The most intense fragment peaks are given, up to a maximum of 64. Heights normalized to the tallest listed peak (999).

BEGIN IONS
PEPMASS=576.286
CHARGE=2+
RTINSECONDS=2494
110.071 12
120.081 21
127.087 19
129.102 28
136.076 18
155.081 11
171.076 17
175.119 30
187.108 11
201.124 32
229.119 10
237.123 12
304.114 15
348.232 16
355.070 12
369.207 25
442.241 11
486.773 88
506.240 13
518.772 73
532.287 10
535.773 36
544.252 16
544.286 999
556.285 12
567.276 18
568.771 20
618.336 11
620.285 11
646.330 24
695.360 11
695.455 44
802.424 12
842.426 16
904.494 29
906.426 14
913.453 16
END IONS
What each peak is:
544.286 → p-CH4SO^2
486.773 → y8-CH4SO^2
518.772 → y8^2
201.124 → a2
175.119 → y1
646.330 → b5
120.081 → immonium F
567.276 → p-H2O^2
913.453 → b8-CH4SO
906.426 → y7-NH3
506.240 → y4
556.285 → y5-CH4SO
618.336 → a5
620.285 → y5
442.241 → y4-CH4SO
229.119 → b2
532.287 → b4
Best match: DLFRNPSM(+15.99)R (strong)
Chemical formula: C48H78N16O15S
Share of listed intensity explained: 79%
Bonds covered: 5 of 8
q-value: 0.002
Protein match: Solute carrier family 22 member 10 (SLC22A10, Q63ZE4)
Position in protein: 339-347
Precursor neutral mass: 1150.557 Da

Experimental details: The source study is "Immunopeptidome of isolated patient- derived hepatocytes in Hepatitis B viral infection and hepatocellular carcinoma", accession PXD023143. Sample species: Homo sapiens. Sample details: extract: HLA-I bound peptides (immunoprecipitation). The analysis was done without digesting the sample with a protease. Peptides were fragmented with HCD and the spectra were recorded on Orbitrap Fusion Lumos.